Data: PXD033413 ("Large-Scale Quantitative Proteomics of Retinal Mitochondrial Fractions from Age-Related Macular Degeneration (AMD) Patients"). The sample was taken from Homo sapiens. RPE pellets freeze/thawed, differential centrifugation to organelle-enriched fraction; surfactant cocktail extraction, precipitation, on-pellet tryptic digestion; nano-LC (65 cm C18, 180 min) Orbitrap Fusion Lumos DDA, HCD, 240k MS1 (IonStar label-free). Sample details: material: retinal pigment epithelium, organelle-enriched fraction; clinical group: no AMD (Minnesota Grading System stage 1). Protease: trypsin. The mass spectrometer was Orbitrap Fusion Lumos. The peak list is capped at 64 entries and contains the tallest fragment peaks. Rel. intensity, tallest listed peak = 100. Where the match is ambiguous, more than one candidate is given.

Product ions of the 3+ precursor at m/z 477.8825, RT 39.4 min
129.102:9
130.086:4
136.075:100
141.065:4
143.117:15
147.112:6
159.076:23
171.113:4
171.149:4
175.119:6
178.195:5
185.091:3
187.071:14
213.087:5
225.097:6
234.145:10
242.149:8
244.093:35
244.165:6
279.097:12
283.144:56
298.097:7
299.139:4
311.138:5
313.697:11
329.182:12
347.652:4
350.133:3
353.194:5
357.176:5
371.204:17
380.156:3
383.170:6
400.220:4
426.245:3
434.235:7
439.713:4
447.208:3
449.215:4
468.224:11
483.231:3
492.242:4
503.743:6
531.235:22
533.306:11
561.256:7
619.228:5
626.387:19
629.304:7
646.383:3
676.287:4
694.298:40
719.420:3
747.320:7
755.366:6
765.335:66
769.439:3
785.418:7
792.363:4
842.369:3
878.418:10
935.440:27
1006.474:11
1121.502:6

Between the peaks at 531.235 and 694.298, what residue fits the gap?
Observed 163.063, residue mass 163.063, matched to tyrosine (Y).

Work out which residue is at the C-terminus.
It is lysine (K).

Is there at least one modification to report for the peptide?
Yes, modified as follows: deamidation on N3 and carbamidomethylation on C9.

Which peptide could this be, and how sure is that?
FYN[Deamidated]AGLAYC[Carbamidomethyl]HSK
Assignment confidence: 99%

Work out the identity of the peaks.
136.075 [imm Y], 765.335 [y6], 283.144 [a2], 694.298 [y5], 244.093 [internal N[Deamidated]AG], 935.440 [y8], 159.076 [internal N[Deamidated]A-CO], 531.235 [y4], 371.204 [y3], 143.117 [internal GL-CO], 187.071 [internal N[Deamidated]A], 279.097 [internal YN[Deamidated]], 468.224 [y8++], 1006.474 [y9], 234.145 [y2], 878.418 [y7], 129.102 [y1-H2O], 242.149 [internal AGL], 298.097 [internal C[Carbamidomethyl]H], 747.320 [y6-H2O], 561.256 [y10++], 225.097 [internal HS], 147.112 [y1], 503.743 [y9++], 383.170 [y6++], 1121.502 [y10], 353.194 [y3-H2O], 357.176 [internal N[Deamidated]AGL], 311.138 [b2], 347.652 [y5++], 171.113 [internal GL], 439.713 [y7++], 676.287 [y5-H2O], 130.086 [y1-NH3], 350.133 [internal YN[Deamidated]A]

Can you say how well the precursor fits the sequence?
The calculated m/z is 477.8836, so the error is -2.2 ppm.

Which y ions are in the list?
y1, y2, y3, y4, y5, y6, y7, y8, y9 and y10.

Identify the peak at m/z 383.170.
Identity of m/z 383.170: y6++ - the last 6 residues (AYCHSK), charge 2+.

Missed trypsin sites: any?
No.